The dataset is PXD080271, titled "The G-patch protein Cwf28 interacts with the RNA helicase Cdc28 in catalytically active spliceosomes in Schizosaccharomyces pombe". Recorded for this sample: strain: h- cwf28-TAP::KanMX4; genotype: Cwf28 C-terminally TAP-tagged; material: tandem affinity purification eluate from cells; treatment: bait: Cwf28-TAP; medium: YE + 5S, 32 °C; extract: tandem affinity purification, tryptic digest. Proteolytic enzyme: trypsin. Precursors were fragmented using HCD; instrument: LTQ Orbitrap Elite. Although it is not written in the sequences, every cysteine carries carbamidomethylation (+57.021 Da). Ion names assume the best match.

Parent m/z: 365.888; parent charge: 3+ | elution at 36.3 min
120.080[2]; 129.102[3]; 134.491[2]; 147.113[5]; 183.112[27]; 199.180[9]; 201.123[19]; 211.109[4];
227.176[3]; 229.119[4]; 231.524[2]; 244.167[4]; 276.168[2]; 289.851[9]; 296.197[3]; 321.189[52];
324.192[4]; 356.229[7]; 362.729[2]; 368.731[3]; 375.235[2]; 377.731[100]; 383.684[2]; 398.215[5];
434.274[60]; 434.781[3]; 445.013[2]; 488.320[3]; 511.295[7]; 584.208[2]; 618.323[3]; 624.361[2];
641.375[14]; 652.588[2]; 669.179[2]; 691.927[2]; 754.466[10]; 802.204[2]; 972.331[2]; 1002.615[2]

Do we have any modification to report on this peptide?
No, none to report.

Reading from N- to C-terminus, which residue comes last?
K, lysine.

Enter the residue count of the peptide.
The peptide has 10 residues.

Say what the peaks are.
147.113 y1, 244.167 y2, 641.375 y6, 321.189 y6 2+, 754.466 y7, 377.731 y7 2+, 434.274 y8 2+, 289.851 y8 3+, 229.119 b2, 129.102 y1-H2O, 368.731 y7-H2O 2+, 211.109 b2-H2O, 324.192 b3-H2O, 201.123 a2, 199.180 int(IL-CO), 227.176 int(IL), 398.215 int(GRPS)

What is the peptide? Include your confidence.
EVILGRPSPK (99%)